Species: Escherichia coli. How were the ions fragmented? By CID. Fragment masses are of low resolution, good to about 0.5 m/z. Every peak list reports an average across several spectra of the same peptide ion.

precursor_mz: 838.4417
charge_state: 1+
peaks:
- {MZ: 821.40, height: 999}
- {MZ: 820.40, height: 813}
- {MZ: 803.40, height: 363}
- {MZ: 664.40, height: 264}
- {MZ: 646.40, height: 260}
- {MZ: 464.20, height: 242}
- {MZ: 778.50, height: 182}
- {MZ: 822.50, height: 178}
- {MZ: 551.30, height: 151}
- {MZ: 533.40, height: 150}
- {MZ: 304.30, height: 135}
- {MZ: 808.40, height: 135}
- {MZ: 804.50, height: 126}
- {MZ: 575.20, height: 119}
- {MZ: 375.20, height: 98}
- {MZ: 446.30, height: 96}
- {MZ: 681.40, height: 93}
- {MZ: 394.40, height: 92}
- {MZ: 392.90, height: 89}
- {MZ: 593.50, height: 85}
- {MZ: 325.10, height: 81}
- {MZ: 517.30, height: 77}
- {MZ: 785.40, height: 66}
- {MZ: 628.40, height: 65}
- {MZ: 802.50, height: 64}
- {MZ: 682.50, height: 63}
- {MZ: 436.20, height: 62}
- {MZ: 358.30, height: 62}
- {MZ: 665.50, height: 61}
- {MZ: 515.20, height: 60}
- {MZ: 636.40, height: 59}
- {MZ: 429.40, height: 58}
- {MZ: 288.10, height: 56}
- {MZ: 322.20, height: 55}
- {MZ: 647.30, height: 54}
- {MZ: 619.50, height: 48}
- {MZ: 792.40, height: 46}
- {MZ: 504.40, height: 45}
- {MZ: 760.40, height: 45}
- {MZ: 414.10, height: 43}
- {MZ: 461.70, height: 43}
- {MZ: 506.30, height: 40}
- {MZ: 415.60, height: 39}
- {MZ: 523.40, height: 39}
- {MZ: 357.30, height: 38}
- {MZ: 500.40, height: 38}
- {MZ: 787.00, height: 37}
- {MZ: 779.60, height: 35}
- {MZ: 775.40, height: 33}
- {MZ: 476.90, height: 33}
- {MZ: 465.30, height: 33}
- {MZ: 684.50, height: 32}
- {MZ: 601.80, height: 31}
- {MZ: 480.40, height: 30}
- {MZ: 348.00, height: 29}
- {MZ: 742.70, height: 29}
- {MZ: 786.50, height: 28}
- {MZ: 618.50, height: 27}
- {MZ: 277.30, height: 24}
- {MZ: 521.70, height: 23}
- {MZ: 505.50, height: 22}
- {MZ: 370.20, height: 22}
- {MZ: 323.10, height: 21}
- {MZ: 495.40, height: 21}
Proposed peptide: GYTAASIR
Confidence: almost certain, 99%
PTMs: none
Elemental formula: C36H59N11O12
Theoretical neutral mass: 837.4345 Da
Explained intensity: 47%
Cleavages seen: 4 of 7
Protein match: Glutamine--tRNA ligase (glnS, P00962)
Residues the ladder does not order: G1-A4
Labelled peaks:
446.30 → y(4)
464.20 → b(5)
551.30 → b(6)
664.40 → b(7)
646.40 → b(7)-H2O
375.20 → b(4)-H2O or y(3)
820.40 → precursor-H2O
821.40 → precursor-NH3
465.30 → b(5) iso1
647.30 → b(7)-H2O iso1
665.50 → b(7) iso1